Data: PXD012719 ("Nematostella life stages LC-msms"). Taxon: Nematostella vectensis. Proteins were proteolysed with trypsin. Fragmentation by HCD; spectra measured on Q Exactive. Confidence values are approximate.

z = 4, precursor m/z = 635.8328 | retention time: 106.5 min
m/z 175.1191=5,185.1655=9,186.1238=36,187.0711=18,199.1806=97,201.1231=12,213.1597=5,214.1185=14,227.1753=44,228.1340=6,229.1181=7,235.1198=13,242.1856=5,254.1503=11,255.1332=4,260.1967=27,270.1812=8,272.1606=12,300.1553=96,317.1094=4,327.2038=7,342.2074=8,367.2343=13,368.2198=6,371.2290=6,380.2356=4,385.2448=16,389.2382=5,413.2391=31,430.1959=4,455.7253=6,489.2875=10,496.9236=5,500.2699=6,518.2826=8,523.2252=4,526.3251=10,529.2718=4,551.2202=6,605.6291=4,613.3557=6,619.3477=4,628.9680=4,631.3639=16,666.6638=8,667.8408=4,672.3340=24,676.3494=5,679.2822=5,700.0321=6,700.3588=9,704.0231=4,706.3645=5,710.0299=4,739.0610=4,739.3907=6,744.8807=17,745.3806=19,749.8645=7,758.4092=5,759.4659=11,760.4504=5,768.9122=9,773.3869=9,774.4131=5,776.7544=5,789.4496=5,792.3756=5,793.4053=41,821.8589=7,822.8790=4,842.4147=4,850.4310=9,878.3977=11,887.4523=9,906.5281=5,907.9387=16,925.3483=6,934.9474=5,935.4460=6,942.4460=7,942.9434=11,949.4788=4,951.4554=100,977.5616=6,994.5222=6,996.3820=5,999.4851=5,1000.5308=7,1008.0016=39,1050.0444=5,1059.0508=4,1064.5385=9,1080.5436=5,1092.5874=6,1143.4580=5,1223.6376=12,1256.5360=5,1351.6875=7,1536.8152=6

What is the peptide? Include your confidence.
{"ADLLIISDNPHQMDAFKLEEIK": "near certain, 99%"}

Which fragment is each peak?
187.0711 -> b2; 199.1806 -> int(LL-CO); 201.1231 -> int(IS); 227.1753 -> int(LL); 229.1181 -> int(DL); 235.1198 -> int(PH); 242.1856 -> y2-H2O; 260.1967 -> y2; 272.1606 -> a3; 300.1553 -> b3; 317.1094 -> int(SDN); 371.2290 -> y3-H2O; 380.2356 -> y6++; 385.2448 -> a4; 389.2382 -> y3; 413.2391 -> b4; 430.1959 -> int(ISDN); 489.2875 -> y8++; 496.9236 -> y12+++; 500.2699 -> y4-H2O; 518.2826 -> y4; 526.3251 -> b5; 529.2718 -> y13+++; 605.6291 -> y15+++; 613.3557 -> y5-H2O; 631.3639 -> y5; 667.8408 -> y11-NH3++; 672.3340 -> y17+++; 676.3494 -> y11++; 710.0299 -> y18+++; 744.8807 -> y12++; 745.3806 -> y12++ iso1; 759.4659 -> y6; 793.4053 -> y13++; 850.4310 -> y14++; 906.5281 -> y7; 907.9387 -> y15++; 942.4460 -> y16-H2O++; 942.9434 -> y16-NH3++; 951.4554 -> y16++; 977.5616 -> y8; 999.4851 -> y17-NH3++; 1008.0016 -> y17++; 1064.5385 -> y18++; 1092.5874 -> y9; 1223.6376 -> y10; 1351.6875 -> y11

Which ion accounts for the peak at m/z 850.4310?
Ion y14++ is the peak at m/z 850.4310: the last 14 residues (NPHQMDAFKLEEIK), charge 2+.

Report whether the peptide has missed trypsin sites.
No cut occurred after K17, so the count is 1.